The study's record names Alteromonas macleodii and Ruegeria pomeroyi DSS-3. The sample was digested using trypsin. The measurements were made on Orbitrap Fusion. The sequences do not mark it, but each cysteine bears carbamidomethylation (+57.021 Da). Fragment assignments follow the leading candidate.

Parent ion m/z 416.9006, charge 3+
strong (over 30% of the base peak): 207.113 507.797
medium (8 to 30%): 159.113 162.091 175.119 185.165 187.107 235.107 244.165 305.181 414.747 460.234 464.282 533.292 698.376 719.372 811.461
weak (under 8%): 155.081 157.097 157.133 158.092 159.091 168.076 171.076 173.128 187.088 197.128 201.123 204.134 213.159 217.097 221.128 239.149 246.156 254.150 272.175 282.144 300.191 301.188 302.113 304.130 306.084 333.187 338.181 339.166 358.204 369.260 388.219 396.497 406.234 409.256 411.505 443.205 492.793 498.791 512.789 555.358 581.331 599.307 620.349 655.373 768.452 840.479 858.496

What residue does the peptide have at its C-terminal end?
Residue: arginine (R).

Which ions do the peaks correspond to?
y1 = 175.119, y4 = 460.234, y6++ = 358.204, y7++ = 414.747, y8++ = 464.282, y9++ = 507.797, y10++ = 581.331, b2 = 235.107, y1-NH3 = 158.092, y4-NH3 = 443.205, y5-NH3 = 599.307, y6-NH3 = 698.376, y7-NH3 = 811.461, y7-NH3++ = 406.234, y9-H2O++ = 498.791, b2-H2O = 217.097, b3-H2O = 304.130, a2 = 207.113, int PG = 155.081, int SV-CO = 159.113, int VL-CO = 185.165, int SV = 187.107, int VL = 213.159, int SVL = 300.191, int LVR = 369.260

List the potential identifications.
SFSVLVRPGMR - very strong, 99%

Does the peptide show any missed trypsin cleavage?
No, none.